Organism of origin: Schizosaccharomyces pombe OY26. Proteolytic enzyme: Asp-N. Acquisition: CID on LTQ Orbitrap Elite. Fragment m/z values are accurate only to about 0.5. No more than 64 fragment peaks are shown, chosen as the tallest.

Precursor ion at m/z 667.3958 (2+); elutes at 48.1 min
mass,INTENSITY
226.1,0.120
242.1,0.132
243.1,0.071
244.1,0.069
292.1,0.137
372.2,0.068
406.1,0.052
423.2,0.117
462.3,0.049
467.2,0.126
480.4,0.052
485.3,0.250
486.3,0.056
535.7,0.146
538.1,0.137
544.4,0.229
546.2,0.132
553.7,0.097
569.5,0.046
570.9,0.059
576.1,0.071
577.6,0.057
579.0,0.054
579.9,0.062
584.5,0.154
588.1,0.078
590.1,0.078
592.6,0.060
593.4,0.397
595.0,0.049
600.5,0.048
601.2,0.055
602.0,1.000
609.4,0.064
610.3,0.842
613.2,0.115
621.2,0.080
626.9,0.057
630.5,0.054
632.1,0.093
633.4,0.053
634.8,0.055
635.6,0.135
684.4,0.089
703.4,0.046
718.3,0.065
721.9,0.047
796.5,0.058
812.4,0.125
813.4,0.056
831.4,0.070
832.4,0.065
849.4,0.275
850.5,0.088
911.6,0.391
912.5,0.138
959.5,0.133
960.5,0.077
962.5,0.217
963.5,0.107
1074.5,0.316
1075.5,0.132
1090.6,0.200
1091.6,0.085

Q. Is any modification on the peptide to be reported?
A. No, none to report.

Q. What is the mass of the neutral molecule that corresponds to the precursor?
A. With 1.00728 as the proton mass, (m/z − 1.00728) × 2 = 1332.777 Da.

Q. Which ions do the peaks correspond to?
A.
y3	423.2
y7	849.4
y8	962.5
y9	1090.6
y9++	546.2
y10++	610.3
b2	244.1
b3	372.2
b4	485.3
b5	613.2
b6	684.4
b7	812.4
b8	911.6
b9	1074.5
b10++	602.0
y2-H2O	242.1
y3-NH3	406.1
y6-H2O	703.4
y7-H2O	831.4
b2-H2O	226.1
b4-H2O	467.2
b4 isotope	486.3
b7 isotope	813.4
y7 isotope	850.5
b8 isotope	912.5
y8 isotope	963.5
b9 isotope	1075.5
y9 isotope	1091.6

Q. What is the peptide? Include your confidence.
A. DKKIKAQVYQI (99%)

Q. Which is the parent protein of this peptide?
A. Glutaredoxin-1 (grx1, O36032), residues 37 to 47.